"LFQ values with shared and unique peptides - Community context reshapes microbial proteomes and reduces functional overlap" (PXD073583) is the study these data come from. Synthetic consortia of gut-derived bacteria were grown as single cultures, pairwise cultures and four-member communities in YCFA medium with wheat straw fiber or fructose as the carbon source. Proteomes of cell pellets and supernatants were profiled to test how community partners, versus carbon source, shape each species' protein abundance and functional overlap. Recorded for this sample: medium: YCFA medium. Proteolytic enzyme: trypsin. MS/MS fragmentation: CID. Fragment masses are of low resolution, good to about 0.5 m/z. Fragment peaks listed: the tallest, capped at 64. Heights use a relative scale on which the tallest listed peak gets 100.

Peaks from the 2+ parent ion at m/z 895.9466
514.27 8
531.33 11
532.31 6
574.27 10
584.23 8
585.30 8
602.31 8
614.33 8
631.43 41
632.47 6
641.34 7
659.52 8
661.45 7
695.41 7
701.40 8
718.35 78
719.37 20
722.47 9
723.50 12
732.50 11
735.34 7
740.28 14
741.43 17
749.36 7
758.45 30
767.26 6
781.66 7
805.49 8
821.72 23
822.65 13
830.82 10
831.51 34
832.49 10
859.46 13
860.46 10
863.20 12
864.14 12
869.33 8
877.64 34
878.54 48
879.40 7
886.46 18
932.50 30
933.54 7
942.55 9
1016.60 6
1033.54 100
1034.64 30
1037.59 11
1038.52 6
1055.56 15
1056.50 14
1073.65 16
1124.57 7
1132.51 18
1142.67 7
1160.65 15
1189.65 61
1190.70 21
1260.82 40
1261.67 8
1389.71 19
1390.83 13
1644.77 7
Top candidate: TSNVEAGVTTLSGGNQQK
Probability correct: 99%
Modifications: none
Theoretical neutral mass: 1789.8806 Da
Mass error: -1.1 ppm
Explained intensity: 71%
Protein match: Putative multiple sugar transport system ATP-binding protein (SAMN02745229_01099, A0A1M5WP58)
Precursor neutral mass: 1789.879 Da
Order not fixed by the main ion series: T1-V4, G14-Q17
Annotation:
514.27 8 b5-NH3
531.33 11 b5
532.31 6 n/a
574.27 10 y5
584.23 8 b6-H2O
585.30 8 b6-NH3
602.31 8 b6
614.33 8 y6-NH3
631.43 41 y6
632.47 6 y6 13C
641.34 7 b7-H2O
659.52 8 b7
661.45 7 n/a
695.41 7 y14++
701.40 8 y7-NH3
718.35 78 y7
719.37 20 y7 13C
722.47 9 n/a
723.50 12 n/a
732.50 11 n/a
735.34 7 n/a
740.28 14 b8-H2O
741.43 17 b8-NH3
749.36 7 n/a
758.45 30 b8
767.26 6 n/a
781.66 7 n/a
805.49 8 n/a
821.72 23 n/a
822.65 13 n/a
830.82 10 n/a
831.51 34 y8
832.49 10 y8 13C
859.46 13 b9
860.46 10 n/a
863.20 12 n/a
864.14 12 n/a
869.33 8 n/a
877.64 34 n/a
878.54 48 n/a
879.40 7 n/a
886.46 18 n/a
932.50 30 y9
933.54 7 y9 13C
942.55 9 b10-H2O
1016.60 6 y10-NH3
1033.54 100 y10
1034.64 30 y10 13C
1037.59 11 n/a
1038.52 6 n/a
1055.56 15 b11-H2O
1056.50 14 n/a
1073.65 16 b11
1124.57 7 n/a
1132.51 18 y11
1142.67 7 b12-H2O
1160.65 15 b12
1189.65 61 y12
1190.70 21 y12 13C
1260.82 40 y13
1261.67 8 y13 13C
1389.71 19 y14
1390.83 13 y14 13C
1644.77 7 b17